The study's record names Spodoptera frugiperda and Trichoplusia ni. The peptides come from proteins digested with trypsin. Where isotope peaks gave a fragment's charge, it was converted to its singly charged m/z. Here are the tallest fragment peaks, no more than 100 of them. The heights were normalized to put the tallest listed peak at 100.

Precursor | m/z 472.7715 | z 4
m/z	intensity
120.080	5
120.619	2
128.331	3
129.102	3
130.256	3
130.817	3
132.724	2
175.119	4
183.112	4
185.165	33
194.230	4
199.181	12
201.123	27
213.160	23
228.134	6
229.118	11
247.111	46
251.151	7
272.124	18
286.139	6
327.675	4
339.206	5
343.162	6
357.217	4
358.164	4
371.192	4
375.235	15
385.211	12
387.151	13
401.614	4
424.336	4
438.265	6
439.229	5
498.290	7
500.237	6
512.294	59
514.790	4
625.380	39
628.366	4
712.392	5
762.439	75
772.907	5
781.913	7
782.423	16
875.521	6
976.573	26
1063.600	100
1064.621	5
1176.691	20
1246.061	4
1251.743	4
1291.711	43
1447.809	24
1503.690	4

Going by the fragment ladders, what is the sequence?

The neutral mass of the precursor (m/z 472.7715, 4+) is 1887.057 Da.

y ladder (C-terminus first), start = water + proton (19.018):
y1 175.119: +156.101 = R
y3 375.235: +200.116 = a gap that fits L/I + S, or T + V (order open)
y4 512.294: +137.059 = H
y5 625.380: +113.086 = L/I
y6 762.439: +137.059 = H
y7 875.521: +113.082 = L/I
y8 976.573: +101.052 = T
y9 1063.600: +87.027 = S
y10 1176.691: +113.091 = L/I
y11 1291.711: +115.020 = D
y 1447.809: +156.098 = a gap that fits R, or G + V (order open)
Intact peptide (MH+) less the final y ion: 440.26 = a gap that this step does not resolve

b fragments, read from the N-terminus, starting with one proton (1.007):
b2 213.160: +212.153 = a gap that fits L/I + V (order open)
b 498.290: +285.130 = a gap that fits E + R, or V + W (order open)
b 712.392: +214.102 = a gap that fits D + V (order open)

Given the precursor mass, the b ion at 213.160 and the y ion at 1447.809 break bonds that are 228.10 apart: a gap that fits D + L/I, or E + V, or M + P, or N + N (order open)
Given the precursor mass, the b ion at 498.290 and the y ion at 1447.809 break bonds that are 57.03 apart: G
Given the precursor mass, the b ion at 498.290 and the y ion at 1291.711 break bonds that are 99.07 apart: V

Sequence with mass gaps: [212.153 Da][228.10 Da]GVDLSTLHLH[200.116 Da]R. L is written for L/I.

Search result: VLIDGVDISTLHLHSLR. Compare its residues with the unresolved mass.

212.153: VL, 212.152 by calculation
228.10: ID, 228.111 by calculation
200.116: SL, 200.116 by calculation
Whole peptide: calculated 1887.058 Da, measured 1887.057.

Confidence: 0.99
Fragment assignments:
  175.119 y1
  375.235 y3
  512.294 y4
  625.380 y5
  762.439 y6
  875.521 y7
  438.265 y7²⁺
  976.573 y8
  1063.600 y9
  1176.691 y10
  1291.711 y11
  1447.809 y13
  781.913 y14²⁺
  213.160 b2
  498.290 b5
  712.392 b7
  772.907 y14-H2O²⁺
  185.165 a2
  183.112 int. IS-H2O
  201.123 int. IS
  229.118 int. ID
  251.151 int. LH
  272.124 int. DGV
  286.139 int. IDG
  385.211 int. IDGV
  387.151 int. DGVD
  439.229 int. STLH